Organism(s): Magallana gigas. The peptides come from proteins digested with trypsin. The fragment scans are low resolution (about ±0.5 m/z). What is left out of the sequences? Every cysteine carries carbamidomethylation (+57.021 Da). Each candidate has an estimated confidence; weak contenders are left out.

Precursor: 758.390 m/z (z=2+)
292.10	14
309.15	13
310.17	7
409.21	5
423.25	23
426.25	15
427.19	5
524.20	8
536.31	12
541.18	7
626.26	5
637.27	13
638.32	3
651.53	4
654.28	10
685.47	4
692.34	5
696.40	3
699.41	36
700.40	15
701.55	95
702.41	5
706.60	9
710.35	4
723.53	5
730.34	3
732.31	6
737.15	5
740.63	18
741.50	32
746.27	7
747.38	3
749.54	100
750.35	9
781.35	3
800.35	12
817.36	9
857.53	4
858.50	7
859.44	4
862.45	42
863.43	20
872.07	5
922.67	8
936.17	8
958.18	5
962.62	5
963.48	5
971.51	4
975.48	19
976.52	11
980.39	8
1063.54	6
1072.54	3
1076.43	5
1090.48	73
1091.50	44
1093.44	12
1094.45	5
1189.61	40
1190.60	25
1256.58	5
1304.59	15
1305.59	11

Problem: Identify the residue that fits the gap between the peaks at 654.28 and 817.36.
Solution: It works out to 163.08, which fits tyrosine (Y) (residue mass 163.06).

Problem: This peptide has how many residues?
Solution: 12 residues.

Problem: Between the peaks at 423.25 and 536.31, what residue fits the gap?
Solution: Peak-to-peak difference 113.06; matches leucine or isoleucine (L/I), residue mass 113.08.

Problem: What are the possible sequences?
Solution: NPDVDLYYIYLK
Probability correct: 99%
Lower-ranked matches: n/a

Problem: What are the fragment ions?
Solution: 749.54 is precursor-18^2, 701.55 is y11^2, 1090.48 is y8, 1091.50 is y8 13C, 862.45 is y6, 1189.61 is y9, 699.41 is y5, 1190.60 is y9 13C, 423.25 is y3, 863.43 is y6 13C, 975.48 is y7, 700.40 is y5 13C, 426.25 is b4, 1304.59 is y10, 637.27 is b6-17, 309.15 is b3-18, 1093.44 is b9, 536.31 is y4, 800.35 is b7-17, 1305.59 is y10 13C, 976.52 is y7 13C, 654.28 is b6, 817.36 is b7, 524.20 is b5-17, 980.39 is b8, 541.18 is b5, 409.21 is b4-17, 427.19 is b4 13C, 1076.43 is b9-17, 1094.45 is b9 13C, 692.34 is y11-18^2, 1256.58 is b10, 626.26 is a6, 638.32 is b6-17 13C, 1072.54 is y8-18

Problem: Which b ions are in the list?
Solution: b4, b5, b6, b7, b8, b9 and b10.